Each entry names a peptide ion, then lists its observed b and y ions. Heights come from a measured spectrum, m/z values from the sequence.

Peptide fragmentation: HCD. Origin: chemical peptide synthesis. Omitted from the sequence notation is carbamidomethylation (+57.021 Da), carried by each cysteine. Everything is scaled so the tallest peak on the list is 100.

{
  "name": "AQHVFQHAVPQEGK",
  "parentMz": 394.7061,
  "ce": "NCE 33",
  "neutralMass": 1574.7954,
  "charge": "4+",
  "data": [[147.113,37,"y1"],[200.103,15,"b2"],[204.134,58,"y2"],[279.648,12,"y5^2"],[283.477,2,"b7^3"],[333.177,21,"y3"],[337.162,37,"b3"],[424.712,100,"b7^2"],[436.230,26,"b4"],[460.230,87,"b8^2"],[461.235,15,"y4"],[509.764,11,"b9^2"],[558.288,29,"y5"],[558.291,29,"b10^2"],[583.299,28,"b5"],[622.320,6,"b11^2"],[657.357,4,"y6"],[711.357,52,"b6"],[728.394,2,"y7"],[848.416,7,"b7"],[919.453,6,"b8"],[1018.522,6,"b9"]]
}

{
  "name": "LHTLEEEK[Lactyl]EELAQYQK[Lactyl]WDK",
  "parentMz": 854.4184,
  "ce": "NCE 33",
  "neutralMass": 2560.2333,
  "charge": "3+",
  "data": [[147.113,38,"y1"],[251.150,56,"b2"],[262.140,39,"y2"],[352.198,28,"b3"],[448.219,64,"y3"],[465.282,11,"b4"],[526.767,24,"b8^2"],[591.288,29,"b9^2"],[594.325,42,"b5"],[648.335,70,"y4"],[655.809,27,"b10^2"],[723.367,28,"b6"],[776.394,45,"y5"],[852.410,68,"b7"],[855.423,28,"y12^2"],[939.457,99,"y6"],[1052.526,64,"b8"],[1067.516,71,"y7"],[1138.553,100,"y8"],[1181.568,54,"b9"],[1251.637,30,"y9"],[1310.611,87,"b10"],[1380.679,20,"y10"],[1423.695,17,"b11"],[1494.732,12,"b12"]]
}

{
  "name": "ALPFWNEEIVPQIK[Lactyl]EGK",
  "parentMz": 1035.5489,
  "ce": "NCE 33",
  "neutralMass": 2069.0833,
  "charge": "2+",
  "data": [[147.113,1,"y1"],[185.128,3,"b2"],[204.134,7,"y2"],[282.181,5,"b3"],[333.177,6,"y3"],[429.250,1,"b4"],[533.293,24,"y4"],[615.329,3,"b5"],[646.377,11,"y5"],[729.372,1,"b6"],[774.436,2,"y6"],[858.414,1,"b7"],[871.488,100,"y7"],[943.488,2,"y15^2"],[970.557,24,"y8"],[987.457,2,"b8"],[1083.641,8,"y9"],[1100.541,1,"b9"],[1212.683,8,"y10"],[1341.726,6,"y11"],[1455.769,9,"y12"],[1641.848,4,"y13"],[1788.917,1,"y14"]]
}